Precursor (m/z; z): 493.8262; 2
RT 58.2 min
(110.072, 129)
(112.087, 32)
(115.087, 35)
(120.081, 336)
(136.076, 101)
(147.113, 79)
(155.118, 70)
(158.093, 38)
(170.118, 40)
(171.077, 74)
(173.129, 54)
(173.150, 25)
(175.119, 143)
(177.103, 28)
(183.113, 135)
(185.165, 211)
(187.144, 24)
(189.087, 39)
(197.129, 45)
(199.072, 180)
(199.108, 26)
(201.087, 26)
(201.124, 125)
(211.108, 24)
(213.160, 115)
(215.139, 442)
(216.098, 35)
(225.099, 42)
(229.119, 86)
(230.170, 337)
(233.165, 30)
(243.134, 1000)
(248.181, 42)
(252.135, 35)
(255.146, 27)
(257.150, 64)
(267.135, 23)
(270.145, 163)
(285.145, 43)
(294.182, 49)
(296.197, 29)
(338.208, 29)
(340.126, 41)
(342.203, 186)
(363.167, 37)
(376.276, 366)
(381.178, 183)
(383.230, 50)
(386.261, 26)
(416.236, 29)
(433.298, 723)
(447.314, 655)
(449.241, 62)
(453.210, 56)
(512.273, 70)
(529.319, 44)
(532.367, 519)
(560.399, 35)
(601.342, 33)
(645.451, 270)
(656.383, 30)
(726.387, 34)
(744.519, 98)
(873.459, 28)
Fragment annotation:
* 376.276 = y1
* 433.298 = y2
* 532.367 = y3
* 645.451 = y4
* 744.519 = y5
* 243.134 = b2
* 342.203 = b3
* 215.139 = a2
* 185.165 = VL-CO internal
* 201.124 = EV-CO internal
* 211.108 = EV-H2O internal
* 213.160 = VL internal
* 229.119 = EV internal
* 230.170 = tag ion
Best hit: IEVLVGK[+229.1629], 0.98
PTMs: a TMT 6/10/11-plex tag on K7 | Formula: C43[13C]4H84N9[15N]O12 | Calculated mass: 985.6375 Da | Precursor mass error: +0.4 ppm | Matched intensity: 55% | Backbone bonds with an ion: 5 of 6 | Taxon: Drosophila melanogaster

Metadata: The specimen is from Drosophila melanogaster. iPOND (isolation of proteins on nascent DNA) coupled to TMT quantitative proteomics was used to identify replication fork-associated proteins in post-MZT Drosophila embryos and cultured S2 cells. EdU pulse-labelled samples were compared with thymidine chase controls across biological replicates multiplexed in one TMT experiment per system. Conditions of this sample: extract: iPOND streptavidin pull-down of EdU-labelled nascent chromatin; multiplexed conditions: EdU pulse and thymidine chase replicates. Cleaved with trypsin. The data were collected using HCD fragmentation.